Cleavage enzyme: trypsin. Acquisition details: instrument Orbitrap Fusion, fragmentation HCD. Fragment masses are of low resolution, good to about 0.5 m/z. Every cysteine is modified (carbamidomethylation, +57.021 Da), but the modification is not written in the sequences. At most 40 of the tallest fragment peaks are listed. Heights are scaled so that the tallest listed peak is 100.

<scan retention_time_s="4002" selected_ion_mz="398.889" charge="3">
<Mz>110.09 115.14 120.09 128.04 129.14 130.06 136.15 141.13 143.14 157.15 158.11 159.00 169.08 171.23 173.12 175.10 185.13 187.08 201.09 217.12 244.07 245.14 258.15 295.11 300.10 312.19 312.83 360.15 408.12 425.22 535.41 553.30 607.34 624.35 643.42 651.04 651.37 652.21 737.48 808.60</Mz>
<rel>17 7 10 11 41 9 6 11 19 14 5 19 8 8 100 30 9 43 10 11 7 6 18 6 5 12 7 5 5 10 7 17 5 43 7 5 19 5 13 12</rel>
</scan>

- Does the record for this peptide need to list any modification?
  No, none.

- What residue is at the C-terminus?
  Arginine (R).

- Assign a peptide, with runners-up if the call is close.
  SIGEALAQLHR
Assignment confidence: 0.99
Other candidates: none in contention

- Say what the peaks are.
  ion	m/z
Imm-H	110.09
y1-H2O	157.15
a2	173.12
y1	175.10
b2	201.09
b3	258.15
y2-NH3	295.11
y2	312.19
y3	425.22
y4	553.30
y5-NH3	607.34
y5	624.35
y6	737.48
y7	808.60

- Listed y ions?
  y1, y2, y3, y4, y5, y6 and y7.